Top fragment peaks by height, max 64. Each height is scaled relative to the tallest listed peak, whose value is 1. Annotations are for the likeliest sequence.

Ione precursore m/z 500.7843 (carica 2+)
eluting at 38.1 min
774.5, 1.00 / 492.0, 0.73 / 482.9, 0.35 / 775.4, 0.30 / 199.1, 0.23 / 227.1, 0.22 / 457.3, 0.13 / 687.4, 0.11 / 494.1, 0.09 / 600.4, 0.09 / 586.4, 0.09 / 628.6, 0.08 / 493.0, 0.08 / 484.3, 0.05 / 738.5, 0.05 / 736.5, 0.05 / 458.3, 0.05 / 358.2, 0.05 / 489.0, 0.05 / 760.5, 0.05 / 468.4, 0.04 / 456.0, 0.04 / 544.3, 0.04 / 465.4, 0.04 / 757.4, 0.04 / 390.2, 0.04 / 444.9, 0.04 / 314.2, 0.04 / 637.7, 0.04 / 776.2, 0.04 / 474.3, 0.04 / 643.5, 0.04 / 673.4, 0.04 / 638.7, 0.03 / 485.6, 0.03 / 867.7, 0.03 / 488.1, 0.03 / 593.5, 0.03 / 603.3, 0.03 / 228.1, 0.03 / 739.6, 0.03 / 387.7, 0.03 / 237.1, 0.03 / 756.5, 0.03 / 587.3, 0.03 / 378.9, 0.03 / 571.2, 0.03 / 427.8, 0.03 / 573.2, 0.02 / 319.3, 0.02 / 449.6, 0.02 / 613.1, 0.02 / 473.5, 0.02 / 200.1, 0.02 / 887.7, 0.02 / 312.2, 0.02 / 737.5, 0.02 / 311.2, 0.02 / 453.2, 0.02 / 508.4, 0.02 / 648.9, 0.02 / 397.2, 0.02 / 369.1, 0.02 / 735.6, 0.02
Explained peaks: 358.2 is y3 +NPK, 457.3 is y4 +V, 586.4 is y5 +E, 687.4 is y6 +T, 774.5 is y7 +S, 314.2 is b3 +LIS, 544.3 is b5 +TE, 643.5 is b6 +V, 756.5 is y7-H2O, 397.2 is b4-H2O, 199.1 is a2, 227.1 is b2 or y2-NH3, 492.0 is parent-H2O++, 458.3 is y4 iso1, 587.3 is y5 iso1, 775.4 is y7 iso1
Peptide: LISTEVNPK (secure)
Monoisotopic mass: 999.5601 Da
Protein: Protein cramped-like (CRAMP1, Q96RY5)
Position in protein: 736-744
Order taken from the database: N7-K9

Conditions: In terms of species, the sample is from Homo sapiens. Protease: trypsin. For these measurements the instrument was LTQ Orbitrap Velos and fragmentation was done by CID. Low-resolution MS/MS; allow 0.5 m/z on fragment masses.